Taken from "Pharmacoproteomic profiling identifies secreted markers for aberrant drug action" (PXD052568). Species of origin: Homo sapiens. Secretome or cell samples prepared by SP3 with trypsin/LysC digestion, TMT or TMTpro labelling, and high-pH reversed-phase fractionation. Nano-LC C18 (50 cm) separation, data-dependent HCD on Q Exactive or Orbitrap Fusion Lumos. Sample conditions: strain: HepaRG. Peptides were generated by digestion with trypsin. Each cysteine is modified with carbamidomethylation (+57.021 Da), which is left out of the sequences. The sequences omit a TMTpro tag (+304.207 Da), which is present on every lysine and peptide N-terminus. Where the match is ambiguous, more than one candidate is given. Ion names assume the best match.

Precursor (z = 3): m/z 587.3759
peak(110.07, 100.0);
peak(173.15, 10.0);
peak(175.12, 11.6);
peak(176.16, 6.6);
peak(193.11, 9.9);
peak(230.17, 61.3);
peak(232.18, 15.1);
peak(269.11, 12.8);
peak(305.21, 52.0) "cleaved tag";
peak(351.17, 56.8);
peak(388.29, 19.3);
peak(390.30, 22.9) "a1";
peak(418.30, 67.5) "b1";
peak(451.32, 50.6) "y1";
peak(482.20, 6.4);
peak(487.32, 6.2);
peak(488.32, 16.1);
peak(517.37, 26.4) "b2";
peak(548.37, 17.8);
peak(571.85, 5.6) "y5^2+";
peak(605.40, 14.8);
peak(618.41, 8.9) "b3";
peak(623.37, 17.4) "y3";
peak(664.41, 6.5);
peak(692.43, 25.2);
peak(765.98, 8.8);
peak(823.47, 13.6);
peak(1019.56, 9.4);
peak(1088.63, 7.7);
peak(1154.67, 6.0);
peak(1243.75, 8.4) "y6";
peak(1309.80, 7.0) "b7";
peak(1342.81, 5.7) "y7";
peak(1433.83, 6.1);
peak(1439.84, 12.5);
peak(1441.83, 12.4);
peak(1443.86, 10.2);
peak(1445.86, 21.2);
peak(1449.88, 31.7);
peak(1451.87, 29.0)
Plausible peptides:
  LVTSKGDK: confident, 99%
Theoretical neutral mass: 1759.1025 Da
Explained intensity: 33%
Cleavages seen: 5 of 7
Species: Homo sapiens
Measured neutral mass: 1759.106 Da
Order not shown by the fragments: S4-K5, G6-D7